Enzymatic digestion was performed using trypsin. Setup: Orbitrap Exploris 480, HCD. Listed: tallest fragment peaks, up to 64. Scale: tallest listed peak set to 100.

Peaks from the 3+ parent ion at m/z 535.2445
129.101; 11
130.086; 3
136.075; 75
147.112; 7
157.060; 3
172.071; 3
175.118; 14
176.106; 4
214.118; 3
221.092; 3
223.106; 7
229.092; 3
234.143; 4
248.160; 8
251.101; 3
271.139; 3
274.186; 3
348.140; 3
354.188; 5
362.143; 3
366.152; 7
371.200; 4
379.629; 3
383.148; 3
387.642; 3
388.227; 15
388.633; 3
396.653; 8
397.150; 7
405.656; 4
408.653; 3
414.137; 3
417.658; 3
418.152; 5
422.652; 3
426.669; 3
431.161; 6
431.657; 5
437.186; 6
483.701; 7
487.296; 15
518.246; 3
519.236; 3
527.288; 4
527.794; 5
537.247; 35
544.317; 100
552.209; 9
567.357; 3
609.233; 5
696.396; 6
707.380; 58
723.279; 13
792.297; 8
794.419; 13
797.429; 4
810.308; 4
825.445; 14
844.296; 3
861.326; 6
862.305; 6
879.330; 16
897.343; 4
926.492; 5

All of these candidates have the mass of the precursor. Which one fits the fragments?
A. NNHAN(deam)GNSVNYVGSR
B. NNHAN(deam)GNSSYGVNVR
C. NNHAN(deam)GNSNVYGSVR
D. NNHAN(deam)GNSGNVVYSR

B, sequence NNHAN(deam)GNSSYGVNVR. Series b and y, matched ions: 11 for A, 17 for B, 12 for C and 11 for D.

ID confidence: secure, 99%
Interpreted peaks:
175.118 → y1 +R
274.186 → y2 +V
388.227 → y3 +N
487.296 → y4 +V
544.317 → y5 +G
707.380 → y6 +Y
354.188 → y6²⁺
794.419 → y7 +S
229.092 → b2 +NN
366.152 → b3 +H
437.186 → b4 +A
552.209 → b5 +N(deam)
609.233 → b6 +G
723.279 → b7 +N
362.143 → b7²⁺
810.308 → b8 +S
405.656 → b8²⁺
897.343 → b9 +S
371.200 → y3-NH3
527.288 → y5-NH3
518.246 → y10-NH3²⁺
348.140 → b3-H2O
792.297 → b8-H2O
396.653 → b8-H2O²⁺
397.150 → b8-NH3²⁺
879.330 → b9-H2O
172.071 → internal GN
214.118 → internal VN
221.092 → internal YG
223.106 → internal SY-CO
251.101 → internal SY
271.139 → internal GVN
136.075 → immonium Y